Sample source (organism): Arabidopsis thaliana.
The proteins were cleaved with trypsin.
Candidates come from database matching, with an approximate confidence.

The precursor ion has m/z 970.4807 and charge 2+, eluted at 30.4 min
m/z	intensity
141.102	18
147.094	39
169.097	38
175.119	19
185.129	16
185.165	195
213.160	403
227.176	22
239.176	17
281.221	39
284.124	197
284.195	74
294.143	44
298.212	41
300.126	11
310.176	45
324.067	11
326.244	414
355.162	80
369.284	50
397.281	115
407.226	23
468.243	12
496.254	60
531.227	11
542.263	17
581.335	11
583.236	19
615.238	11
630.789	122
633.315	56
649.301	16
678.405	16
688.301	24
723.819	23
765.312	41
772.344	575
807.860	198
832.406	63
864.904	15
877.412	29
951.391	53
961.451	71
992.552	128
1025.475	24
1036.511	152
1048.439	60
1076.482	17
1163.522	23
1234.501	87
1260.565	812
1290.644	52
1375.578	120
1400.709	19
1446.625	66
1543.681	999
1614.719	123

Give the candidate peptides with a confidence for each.
1. VILAPADPSDEAQHWYK | very high

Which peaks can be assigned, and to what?
310.176: y2; 496.254: y3; 633.315: y4; 832.406: y6; 961.451: y7; 1076.482: y8; 1163.522: y9; 1260.565: y10; 630.789: y10++; 1375.578: y11; 688.301: y11++; 1446.625: y12; 723.819: y12++; 1543.681: y13; 772.344: y13++; 1614.719: y14; 807.860: y14++; 213.160: b2; 326.244: b3; 397.281: b4; 185.165: a2; 369.284: a4; 141.102: internal AP-CO; 169.097: internal AP; 185.129: internal LA; 227.176: internal IL; 284.124: internal PAD; 298.212: internal ILA; 355.162: internal APAD; 583.236: internal PADPSD

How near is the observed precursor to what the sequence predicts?
A theoretical m/z of 970.4811 puts the error at -0.4 ppm.